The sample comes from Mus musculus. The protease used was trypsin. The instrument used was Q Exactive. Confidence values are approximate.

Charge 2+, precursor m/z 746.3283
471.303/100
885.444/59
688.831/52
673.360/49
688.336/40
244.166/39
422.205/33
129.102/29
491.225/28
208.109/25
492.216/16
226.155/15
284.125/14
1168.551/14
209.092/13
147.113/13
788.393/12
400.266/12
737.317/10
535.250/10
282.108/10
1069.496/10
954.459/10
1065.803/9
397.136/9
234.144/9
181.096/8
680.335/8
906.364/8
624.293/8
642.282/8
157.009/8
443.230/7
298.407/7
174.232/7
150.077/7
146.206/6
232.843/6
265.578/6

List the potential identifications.
QPVDS[Phospho]PDSDARPK
Reliability: 0.99
Alternative assignments: none

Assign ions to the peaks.
129.102 y1-H2O | 147.113 y1 | 208.109 b2-H2O | 209.092 b2-NH3 | 226.155 y2-H2O | 244.166 y2 | 400.266 y3 | 422.205 b4-H2O | 443.230 y8++ | 471.303 y4 | 535.250 y10-H3PO4++ | 624.293 b12-H3PO4++ | 642.282 int. PDSDAR | 673.360 y6 | 737.317 parent-H2O++ | 788.393 y7 | 885.444 y8 | 954.459 y9-H3PO4 | 1069.496 y10-H3PO4 | 1168.551 y11-H3PO4